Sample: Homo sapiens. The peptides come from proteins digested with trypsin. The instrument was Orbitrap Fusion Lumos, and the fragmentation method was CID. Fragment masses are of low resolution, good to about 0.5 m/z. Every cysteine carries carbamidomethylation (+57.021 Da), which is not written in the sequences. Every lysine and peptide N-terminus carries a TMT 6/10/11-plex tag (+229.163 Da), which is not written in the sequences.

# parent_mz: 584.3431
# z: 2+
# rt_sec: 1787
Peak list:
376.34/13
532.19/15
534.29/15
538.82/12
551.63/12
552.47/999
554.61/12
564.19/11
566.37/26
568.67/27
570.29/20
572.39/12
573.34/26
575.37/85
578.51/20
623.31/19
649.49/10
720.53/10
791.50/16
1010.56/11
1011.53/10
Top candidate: M(ox)AASSVK (possible, 45%) / M(ox)ASVTGK (possible, 40%)
More than one sequence is compatible with the scan.
Observed mass: 1166.672 Da
Fragment annotation for the leading candidate: 575.37: p-H2O^2 | 578.51: a4